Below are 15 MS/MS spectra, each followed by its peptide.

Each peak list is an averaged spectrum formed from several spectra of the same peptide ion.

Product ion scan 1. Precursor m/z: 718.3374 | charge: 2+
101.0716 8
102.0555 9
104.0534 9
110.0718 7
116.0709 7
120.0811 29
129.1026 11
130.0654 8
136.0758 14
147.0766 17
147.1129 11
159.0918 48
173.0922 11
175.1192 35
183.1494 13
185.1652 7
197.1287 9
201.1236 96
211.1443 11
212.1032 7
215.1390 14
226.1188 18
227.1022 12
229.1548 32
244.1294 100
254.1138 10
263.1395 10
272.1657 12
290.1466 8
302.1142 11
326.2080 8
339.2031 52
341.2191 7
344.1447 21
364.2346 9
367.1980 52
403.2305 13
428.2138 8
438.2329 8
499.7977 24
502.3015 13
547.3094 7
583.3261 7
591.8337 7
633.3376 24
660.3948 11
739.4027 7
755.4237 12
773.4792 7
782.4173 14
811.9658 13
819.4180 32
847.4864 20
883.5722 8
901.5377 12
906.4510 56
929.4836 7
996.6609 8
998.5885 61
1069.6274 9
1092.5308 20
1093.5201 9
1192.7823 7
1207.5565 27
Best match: DIDWSWMVLDR, 99%
Peak identities:
ion	m/z
y1	175.1192
y2	290.1466
y3	403.2305
y4	502.3015
y5	633.3376
y6	819.4180
y7	906.4510
y8	1092.5308
y9	1207.5565
b3	344.1447
a2	201.1236
imm(M)	104.0534
imm(W)	159.0918
y8 isotope	1093.5201

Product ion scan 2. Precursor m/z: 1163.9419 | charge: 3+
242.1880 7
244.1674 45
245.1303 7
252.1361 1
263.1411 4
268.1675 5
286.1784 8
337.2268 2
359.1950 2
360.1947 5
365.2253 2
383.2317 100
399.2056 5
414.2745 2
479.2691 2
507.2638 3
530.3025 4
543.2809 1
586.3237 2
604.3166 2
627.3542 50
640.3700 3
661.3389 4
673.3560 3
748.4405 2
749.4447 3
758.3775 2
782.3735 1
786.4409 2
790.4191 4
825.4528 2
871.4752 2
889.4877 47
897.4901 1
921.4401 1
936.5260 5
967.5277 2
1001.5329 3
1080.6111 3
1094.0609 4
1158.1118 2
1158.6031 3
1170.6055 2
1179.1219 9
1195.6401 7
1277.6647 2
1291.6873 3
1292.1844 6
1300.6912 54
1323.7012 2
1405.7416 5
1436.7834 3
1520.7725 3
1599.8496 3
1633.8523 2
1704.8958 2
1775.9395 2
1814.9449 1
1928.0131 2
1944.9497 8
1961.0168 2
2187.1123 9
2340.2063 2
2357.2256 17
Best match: ATLKPEGQAALDQLYSQLSNLDPKDGSVVVLGY, 90%
Peak identities:
ion	m/z
b3	286.1784
b4	414.2745
b6	640.3700
b8	825.4528
b10	967.5277
b11	1080.6111
b12	1195.6401
b13	1323.7012
b14	1436.7834
b15	1599.8496
b17	1814.9449
b18	1928.0131
b22	2357.2256
b22 2+	1179.1219
b24 2+	1291.6873
b3-H2O	268.1675
b22-NH3	2340.2063
b22-NH3 2+	1170.6055
b24 2+ isotope	1292.1844

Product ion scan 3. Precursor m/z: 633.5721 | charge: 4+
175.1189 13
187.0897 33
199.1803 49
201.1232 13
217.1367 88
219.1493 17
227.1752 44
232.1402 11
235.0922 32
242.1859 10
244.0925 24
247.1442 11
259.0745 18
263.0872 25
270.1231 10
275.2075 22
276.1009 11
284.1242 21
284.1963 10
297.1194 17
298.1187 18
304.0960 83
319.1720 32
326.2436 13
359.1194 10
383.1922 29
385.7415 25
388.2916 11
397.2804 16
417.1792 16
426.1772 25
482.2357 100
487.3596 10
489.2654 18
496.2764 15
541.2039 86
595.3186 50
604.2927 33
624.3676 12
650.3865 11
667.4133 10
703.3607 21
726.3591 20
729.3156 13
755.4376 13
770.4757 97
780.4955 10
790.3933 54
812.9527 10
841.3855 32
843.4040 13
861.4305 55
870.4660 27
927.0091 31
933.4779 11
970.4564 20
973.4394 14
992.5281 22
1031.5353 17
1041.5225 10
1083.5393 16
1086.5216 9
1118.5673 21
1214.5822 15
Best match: DGMLMMIDDNRIDLQPGEVIKK, 99%
Peak identities:
ion	m/z
y2	275.2075
y3	388.2916
y4	487.3596
y7	770.4757
y7 2+	385.7415
y13 2+	755.4376
y14 2+	812.9527
y15 2+	870.4660
y16 2+	927.0091
y17 2+	992.5281
b3	304.0960
b4	417.1792
a3	276.1009
internal-PGE	284.1242
internal-PGEV	383.1922
internal-PGEVI	496.2764
internal-PGEVIK	624.3676

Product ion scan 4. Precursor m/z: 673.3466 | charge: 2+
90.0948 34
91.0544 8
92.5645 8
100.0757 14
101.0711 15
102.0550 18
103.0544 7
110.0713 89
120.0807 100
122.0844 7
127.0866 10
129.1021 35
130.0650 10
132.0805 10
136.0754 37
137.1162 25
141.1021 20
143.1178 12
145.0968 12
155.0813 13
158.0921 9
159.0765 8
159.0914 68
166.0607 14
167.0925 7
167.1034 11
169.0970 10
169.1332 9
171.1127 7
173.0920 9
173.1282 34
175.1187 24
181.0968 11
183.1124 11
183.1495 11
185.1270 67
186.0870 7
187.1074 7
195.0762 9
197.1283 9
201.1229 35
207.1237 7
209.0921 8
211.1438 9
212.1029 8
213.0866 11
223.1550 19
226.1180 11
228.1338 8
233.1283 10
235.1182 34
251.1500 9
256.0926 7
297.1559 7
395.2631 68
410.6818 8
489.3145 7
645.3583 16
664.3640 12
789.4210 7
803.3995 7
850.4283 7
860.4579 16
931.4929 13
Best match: DIWAAANDRVSK, 90%
Peak identities:
ion	m/z
y4	489.3145
y7	789.4210
y8	860.4579
y9	931.4929
y1-H2O	129.1021
a2	201.1229
precursor-H2O 2+	664.3640
imm(W)	159.0914

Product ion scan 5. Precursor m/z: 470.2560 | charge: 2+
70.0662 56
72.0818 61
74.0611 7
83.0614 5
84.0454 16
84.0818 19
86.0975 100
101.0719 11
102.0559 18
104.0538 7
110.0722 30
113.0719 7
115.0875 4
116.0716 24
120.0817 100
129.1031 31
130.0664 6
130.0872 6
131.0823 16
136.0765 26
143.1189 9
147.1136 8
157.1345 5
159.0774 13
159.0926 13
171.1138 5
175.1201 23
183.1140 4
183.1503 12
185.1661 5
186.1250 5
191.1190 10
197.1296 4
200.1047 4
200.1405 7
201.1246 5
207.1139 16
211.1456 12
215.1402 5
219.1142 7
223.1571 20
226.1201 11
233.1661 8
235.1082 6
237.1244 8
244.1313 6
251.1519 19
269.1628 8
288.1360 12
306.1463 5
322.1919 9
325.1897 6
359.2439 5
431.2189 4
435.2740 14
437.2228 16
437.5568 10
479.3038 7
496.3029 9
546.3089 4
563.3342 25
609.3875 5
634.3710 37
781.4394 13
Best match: ASFAQLFR, 99%
Peak identities:
ion	m/z
y1	175.1201
y2	322.1919
y3	435.2740
y4	563.3342
y5	634.3710
y6	781.4394
b2	159.0774
b3	306.1463
y4-NH3	546.3089
b3-H2O	288.1360
a2	131.0823
imm(Q-NH3)	84.0454
imm(L/I)	86.0975
imm(Q)	101.0719
imm(F)	120.0817

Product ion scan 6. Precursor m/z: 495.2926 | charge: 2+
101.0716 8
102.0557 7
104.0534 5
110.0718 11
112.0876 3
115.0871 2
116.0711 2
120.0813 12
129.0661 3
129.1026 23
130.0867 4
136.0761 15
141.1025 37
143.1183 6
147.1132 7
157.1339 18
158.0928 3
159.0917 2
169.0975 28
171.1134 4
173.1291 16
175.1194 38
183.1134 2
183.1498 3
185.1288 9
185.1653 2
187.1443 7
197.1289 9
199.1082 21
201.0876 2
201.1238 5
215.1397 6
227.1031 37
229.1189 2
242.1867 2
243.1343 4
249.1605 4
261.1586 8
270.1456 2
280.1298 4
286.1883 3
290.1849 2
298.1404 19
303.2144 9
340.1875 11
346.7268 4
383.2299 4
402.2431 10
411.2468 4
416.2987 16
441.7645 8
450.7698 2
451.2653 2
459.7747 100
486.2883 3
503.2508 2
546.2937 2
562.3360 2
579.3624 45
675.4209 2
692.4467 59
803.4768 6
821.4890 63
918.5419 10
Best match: APELYLKR, 99%
Peak identities:
ion	m/z
y1	175.1194
y2	303.2144
y3	416.2987
y4	579.3624
y4 2+	290.1849
y5	692.4467
y5 2+	346.7268
y6	821.4890
y6 2+	411.2468
y7	918.5419
y7 2+	459.7747
b2	169.0975
b3	298.1404
y1-NH3	158.0928
y2-NH3	286.1883
y4-NH3	562.3360
y5-NH3	675.4209
y6-H2O	803.4768
y6-H2O 2+	402.2431
y7-H2O 2+	450.7698
y7-NH3 2+	451.2653
b3-H2O	280.1298
a2	141.1025
a3	270.1456
precursor-H2O 2+	486.2883
internal-PE-CO	199.1082
internal-EL-CO	215.1397
internal-PE	227.1031
internal-LK	242.1867
internal-EL	243.1343
internal-PEL	340.1875
internal-PELY	503.2508
imm(E)	102.0557
imm(R-NH3)	112.0876
imm(Y)	136.0761

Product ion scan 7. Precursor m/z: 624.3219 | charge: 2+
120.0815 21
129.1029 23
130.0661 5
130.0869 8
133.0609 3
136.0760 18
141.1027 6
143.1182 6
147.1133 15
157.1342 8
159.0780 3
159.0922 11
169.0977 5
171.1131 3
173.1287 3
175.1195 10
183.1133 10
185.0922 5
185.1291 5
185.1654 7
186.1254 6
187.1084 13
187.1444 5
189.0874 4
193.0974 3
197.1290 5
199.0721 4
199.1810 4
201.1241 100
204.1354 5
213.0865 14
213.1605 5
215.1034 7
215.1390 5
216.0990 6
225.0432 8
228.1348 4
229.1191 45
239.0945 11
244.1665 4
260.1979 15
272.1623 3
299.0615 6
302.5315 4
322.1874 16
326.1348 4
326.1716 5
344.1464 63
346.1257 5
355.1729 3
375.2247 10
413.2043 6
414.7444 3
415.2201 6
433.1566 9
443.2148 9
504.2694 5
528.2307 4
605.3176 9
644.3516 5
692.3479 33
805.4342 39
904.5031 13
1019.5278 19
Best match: DLDVLSTEDLK, 99%
Peak identities:
ion	m/z
y1	147.1133
y2	260.1979
y3	375.2247
y4	504.2694
y5	605.3176
y6	692.3479
y7	805.4342
y8	904.5031
y9	1019.5278
b2	229.1191
b3	344.1464
b4	443.2148
y1-H2O	129.1029
y1-NH3	130.0869
b3-H2O	326.1348
a2	201.1241
a4	415.2201
internal-VL-CO	185.1654
internal-DV-CO	187.1084
internal-ST	189.0874
internal-VL	213.1605
internal-DV	215.1034
internal-TED	346.1257
internal-STED	433.1566

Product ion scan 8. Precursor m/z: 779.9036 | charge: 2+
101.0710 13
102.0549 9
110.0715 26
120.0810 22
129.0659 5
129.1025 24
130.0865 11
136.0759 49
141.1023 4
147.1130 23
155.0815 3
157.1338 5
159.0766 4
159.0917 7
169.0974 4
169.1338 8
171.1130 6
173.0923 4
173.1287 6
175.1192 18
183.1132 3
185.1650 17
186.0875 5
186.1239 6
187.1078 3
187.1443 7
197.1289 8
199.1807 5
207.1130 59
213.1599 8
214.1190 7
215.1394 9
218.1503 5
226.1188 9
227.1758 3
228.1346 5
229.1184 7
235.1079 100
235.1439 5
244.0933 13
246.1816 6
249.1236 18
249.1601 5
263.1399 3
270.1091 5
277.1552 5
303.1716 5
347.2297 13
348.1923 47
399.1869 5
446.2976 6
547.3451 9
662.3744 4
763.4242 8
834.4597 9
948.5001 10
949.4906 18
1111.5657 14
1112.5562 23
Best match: AYLVYN[Deamidated]ATDTVTVK, 99%
Peak identities:
ion	m/z
y1	147.1130
y2	246.1816
y3	347.2297
y4	446.2976
y5	547.3451
y6	662.3744
y7	763.4242
y8	834.4597
y9	949.4906
y10	1112.5562
b2	235.1079
b3	348.1923
y1-H2O	129.1025
y1-NH3	130.0865
a2	207.1130
internal-AT-H2O	155.0815
internal-AT	173.0923
internal-LV-CO	185.1650
internal-LV	213.1599
internal-VY-CO	235.1439
internal-YL-CO	249.1601
internal-VY	263.1399
internal-YL	277.1552
imm(Y)	136.0759

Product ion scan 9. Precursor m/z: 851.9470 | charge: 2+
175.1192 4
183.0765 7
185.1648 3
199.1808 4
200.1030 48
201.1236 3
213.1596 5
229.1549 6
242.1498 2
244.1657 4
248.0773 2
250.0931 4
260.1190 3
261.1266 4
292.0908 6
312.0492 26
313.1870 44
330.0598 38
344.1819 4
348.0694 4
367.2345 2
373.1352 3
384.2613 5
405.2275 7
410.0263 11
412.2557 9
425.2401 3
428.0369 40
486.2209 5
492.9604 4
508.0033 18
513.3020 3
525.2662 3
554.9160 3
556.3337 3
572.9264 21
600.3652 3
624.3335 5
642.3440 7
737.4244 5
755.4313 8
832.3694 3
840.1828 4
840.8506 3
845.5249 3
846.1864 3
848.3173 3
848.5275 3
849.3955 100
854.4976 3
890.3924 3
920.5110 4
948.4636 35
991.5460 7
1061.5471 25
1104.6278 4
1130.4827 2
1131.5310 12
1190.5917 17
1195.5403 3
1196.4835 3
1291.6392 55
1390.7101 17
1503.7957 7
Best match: AQLVTELVPTMDMVR, 99%
Peak identities:
ion	m/z
y1	175.1192
y3	405.2275
y7	849.3955
y8	948.4636
y9	1061.5471
y10	1190.5917
y11	1291.6392
y12	1390.7101
y13	1503.7957
b2	200.1030
b3	313.1870
b4	412.2557
b5	513.3020
b6	642.3440
b7	755.4313
b8	854.4976
y7-NH3	832.3694
b2-NH3	183.0765
b6-H2O	624.3335
b7-H2O	737.4244
a4	384.2613
internal-LV-CO	185.1648
internal-VT	201.1236
internal-LV	213.1596
internal-QL	242.1498
internal-TEL	344.1819

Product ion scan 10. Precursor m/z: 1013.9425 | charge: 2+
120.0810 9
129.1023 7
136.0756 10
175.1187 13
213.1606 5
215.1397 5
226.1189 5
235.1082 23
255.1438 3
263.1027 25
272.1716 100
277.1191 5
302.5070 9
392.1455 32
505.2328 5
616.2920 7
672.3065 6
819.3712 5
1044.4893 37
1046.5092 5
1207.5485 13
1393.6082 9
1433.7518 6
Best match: DFEIEGEYPQFGNNDPR, 99%
Peak identities:
ion	m/z
y1	175.1187
y2	272.1716
y6	672.3065
y7	819.3712
y9	1044.4893
y10	1207.5485
y12	1393.6082
b2	263.1027
b3	392.1455
b4	505.2328
y2-NH3	255.1438
a2	235.1082
internal-PQ	226.1189
internal-FE	277.1191
imm(F)	120.0810
imm(Y)	136.0756

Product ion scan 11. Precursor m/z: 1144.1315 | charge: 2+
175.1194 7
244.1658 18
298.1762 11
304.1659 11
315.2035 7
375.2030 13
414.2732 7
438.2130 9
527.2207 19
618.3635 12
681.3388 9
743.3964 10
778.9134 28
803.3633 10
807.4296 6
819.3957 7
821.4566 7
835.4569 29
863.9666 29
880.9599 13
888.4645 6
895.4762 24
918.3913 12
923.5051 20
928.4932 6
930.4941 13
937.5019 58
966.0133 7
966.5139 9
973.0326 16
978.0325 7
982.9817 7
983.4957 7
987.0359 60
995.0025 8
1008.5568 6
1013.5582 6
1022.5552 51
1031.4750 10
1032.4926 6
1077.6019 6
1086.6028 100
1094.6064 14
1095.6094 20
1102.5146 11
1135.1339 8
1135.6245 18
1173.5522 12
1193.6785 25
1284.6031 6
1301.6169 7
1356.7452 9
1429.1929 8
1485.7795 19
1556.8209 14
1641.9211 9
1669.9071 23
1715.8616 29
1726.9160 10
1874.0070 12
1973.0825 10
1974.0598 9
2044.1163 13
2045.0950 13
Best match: ASAHASRTLKAVYEAIGFVAKP, 98%
Peak identities:
ion	m/z
y2	244.1658
y3	315.2035
y4	414.2732
y6	618.3635
b5	438.2130
b7	681.3388
b9	895.4762
b11	1094.6064
b12	1193.6785
b13	1356.7452
b14	1485.7795
b14 2+	743.3964
b15	1556.8209
b15 2+	778.9134
b16	1669.9071
b16 2+	835.4569
b17	1726.9160
b17 2+	863.9666
b18	1874.0070
b18 2+	937.5019
b19	1973.0825
b19 2+	987.0359
b20	2044.1163
b20 2+	1022.5552
b21 2+	1086.6028
y3-NH3	298.1762
b18-H2O 2+	928.4932
b19-H2O 2+	978.0325
b20-H2O 2+	1013.5582
a16	1641.9211
precursor-H2O 2+	1135.1339
precursor-NH3 2+	1135.6245
internal-GFV	304.1659
internal-GFVA	375.2030
b19 isotope	1974.0598
b20 isotope	2045.0950

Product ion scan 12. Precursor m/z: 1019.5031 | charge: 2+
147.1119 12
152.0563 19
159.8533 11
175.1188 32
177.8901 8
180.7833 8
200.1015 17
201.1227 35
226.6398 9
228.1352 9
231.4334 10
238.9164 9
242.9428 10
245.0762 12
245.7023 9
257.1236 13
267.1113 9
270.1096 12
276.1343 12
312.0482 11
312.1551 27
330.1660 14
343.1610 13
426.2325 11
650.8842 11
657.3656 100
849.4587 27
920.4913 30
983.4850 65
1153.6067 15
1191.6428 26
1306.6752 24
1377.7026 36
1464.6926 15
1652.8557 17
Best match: AQGEFQADTAVAGLQAAYAR, 90%
Peak identities:
ion	m/z
y1	175.1188
y8	849.4587
y9	920.4913
y12	1191.6428
y13	1306.6752
y14	1377.7026
y16	1652.8557
b2	200.1015
b3	257.1236
internal-VAG	228.1352

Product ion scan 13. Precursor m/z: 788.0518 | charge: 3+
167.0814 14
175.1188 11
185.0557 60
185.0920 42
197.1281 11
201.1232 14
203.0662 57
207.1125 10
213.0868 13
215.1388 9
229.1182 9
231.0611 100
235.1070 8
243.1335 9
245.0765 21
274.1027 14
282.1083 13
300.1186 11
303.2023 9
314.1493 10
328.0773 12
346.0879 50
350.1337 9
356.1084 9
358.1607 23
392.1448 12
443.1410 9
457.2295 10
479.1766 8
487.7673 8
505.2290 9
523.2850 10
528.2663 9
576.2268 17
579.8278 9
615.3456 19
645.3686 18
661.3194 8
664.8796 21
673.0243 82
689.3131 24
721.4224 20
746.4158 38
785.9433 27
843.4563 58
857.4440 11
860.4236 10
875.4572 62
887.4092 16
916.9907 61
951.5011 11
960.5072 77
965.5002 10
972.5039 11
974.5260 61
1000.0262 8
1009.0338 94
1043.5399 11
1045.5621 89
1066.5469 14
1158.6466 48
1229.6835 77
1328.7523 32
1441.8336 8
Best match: DDDPSFDELVALAVETGREGVK, 99%
Peak identities:
ion	m/z
y3	303.2023
y6	645.3686
y7	746.4158
y8	875.4572
y9	974.5260
y9 2+	487.7673
y10	1045.5621
y10 2+	523.2850
y11	1158.6466
y11 2+	579.8278
y12	1229.6835
y12 2+	615.3456
y13	1328.7523
y13 2+	664.8796
y14	1441.8336
y14 2+	721.4224
y15 2+	785.9433
y16 2+	843.4563
y17 2+	916.9907
y18 2+	960.5072
y19 2+	1009.0338
y19 3+	673.0243
y20 2+	1066.5469
b2	231.0611
b3	346.0879
b4	443.1410
y8-H2O	857.4440
y18-H2O 2+	951.5011
y19-H2O 2+	1000.0262
b3-H2O	328.0773
a2	203.0662
internal-PS-H2O	167.0814
internal-PS	185.0920
internal-VE-CO	201.1232
internal-SF-CO	207.1125
internal-DP	213.0868
internal-EL-CO	215.1388
internal-VE	229.1182
internal-SF	235.1070
internal-EL	243.1335
internal-DE	245.0765
internal-DPS-H2O	282.1083
internal-DPS	300.1186
internal-SFD	350.1337
internal-DEL	358.1607
internal-FDE	392.1448
internal-DELV	457.2295
internal-SFDE	479.1766
internal-FDEL	505.2290
internal-PSFDE	576.2268
internal-PSFDEL	689.3131

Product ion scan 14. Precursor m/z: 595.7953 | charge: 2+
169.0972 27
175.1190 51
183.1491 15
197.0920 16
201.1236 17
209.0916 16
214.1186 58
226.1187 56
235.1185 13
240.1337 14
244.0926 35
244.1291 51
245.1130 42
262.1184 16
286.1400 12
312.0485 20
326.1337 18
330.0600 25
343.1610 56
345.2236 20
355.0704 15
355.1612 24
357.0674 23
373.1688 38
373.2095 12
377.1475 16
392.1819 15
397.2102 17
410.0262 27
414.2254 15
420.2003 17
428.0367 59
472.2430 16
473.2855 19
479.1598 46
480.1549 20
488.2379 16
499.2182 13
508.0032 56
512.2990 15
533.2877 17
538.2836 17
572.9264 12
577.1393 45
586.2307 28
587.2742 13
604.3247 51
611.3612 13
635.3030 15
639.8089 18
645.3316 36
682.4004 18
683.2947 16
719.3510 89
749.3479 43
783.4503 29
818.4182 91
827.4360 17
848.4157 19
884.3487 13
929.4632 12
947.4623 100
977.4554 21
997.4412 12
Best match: DKEVDAIMNR, 99%
Peak identities:
ion	m/z
y1	175.1190
y3	420.2003
y4	533.2877
y5	604.3247
y6	719.3510
y7	818.4182
y8	947.4623
y9 2+	538.2836
b2	244.1291
b3	373.1688
b4	472.2430
b5	587.2742
b2-H2O	226.1187
b3-H2O	355.1612
internal-VDA	286.1400

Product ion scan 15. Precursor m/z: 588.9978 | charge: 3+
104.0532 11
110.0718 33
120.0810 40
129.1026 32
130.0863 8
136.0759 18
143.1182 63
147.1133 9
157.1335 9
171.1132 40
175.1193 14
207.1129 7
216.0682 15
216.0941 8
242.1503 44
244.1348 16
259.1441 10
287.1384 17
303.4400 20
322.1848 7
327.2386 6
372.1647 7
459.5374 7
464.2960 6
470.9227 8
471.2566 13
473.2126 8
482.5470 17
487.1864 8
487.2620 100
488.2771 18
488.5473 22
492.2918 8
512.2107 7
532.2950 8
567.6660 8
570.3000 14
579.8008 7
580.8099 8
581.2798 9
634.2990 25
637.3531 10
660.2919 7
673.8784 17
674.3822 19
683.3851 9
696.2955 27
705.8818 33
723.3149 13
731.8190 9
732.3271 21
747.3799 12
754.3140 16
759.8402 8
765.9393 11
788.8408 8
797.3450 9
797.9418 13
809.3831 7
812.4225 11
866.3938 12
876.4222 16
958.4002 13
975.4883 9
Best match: AVAIHGKLVELM[Oxidation]PQSR, 99%
Peak identities:
ion	m/z
y1	175.1193
y4	487.2620
y4 2+	244.1348
y5	634.2990
y6	747.3799
y7	876.4222
y8	975.4883
y11 2+	637.3531
y12 2+	705.8818
y14 2+	797.9418
y14 3+	532.2950
b2	171.1132
b3	242.1503
b5	492.2918
y5-CH4SO	570.3000
y6-CH4SO	683.3851
y7-CH4SO	812.4225
y12-CH4SO 2+	673.8784
y14-CH4SO 2+	765.9393
a2	143.1182
a5	464.2960
precursor-CH4SO 3+	567.6660
internal-QS	216.0941
internal-AIH	322.1848
imm(M)	104.0532
imm(H)	110.0718
y12-CH4SO 2+ isotope	674.3822

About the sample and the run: The sample under study is from Escherichia coli. Ion dissociation was performed by HCD.